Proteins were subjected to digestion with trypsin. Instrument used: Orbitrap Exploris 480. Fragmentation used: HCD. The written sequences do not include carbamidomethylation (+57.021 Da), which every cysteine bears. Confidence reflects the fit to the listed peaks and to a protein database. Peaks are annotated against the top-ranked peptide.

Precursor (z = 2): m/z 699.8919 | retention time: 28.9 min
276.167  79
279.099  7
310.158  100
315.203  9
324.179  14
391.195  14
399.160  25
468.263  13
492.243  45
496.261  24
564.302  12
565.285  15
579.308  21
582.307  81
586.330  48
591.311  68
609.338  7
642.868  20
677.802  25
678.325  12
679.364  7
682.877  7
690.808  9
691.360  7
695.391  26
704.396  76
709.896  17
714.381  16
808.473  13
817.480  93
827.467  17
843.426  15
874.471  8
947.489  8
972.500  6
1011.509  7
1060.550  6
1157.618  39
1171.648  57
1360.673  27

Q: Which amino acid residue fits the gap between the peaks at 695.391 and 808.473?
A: Spacing 113.082 -> leucine or isoleucine (L/I), residue mass 113.084.

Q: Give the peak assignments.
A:
276.167: y2
391.195: y3
468.263: int. LK[Biotin]
492.243: y4
564.302: b3-H2O
565.285: b3-NH3
582.307: b3
586.330: y8^2
591.311: y5
642.868: y9^2
695.391: b4
704.396: y6
808.473: b5
817.480: y7
1171.648: y8

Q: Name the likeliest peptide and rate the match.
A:
1. NLK[Biotin]LLVTDTR	90%

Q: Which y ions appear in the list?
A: y2, y3, y4, y5, y6, y7, y8 and y9.

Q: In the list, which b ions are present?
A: b3, b4 and b5.

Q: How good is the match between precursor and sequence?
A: Calculated m/z 699.8923 implies an error of -0.6 ppm.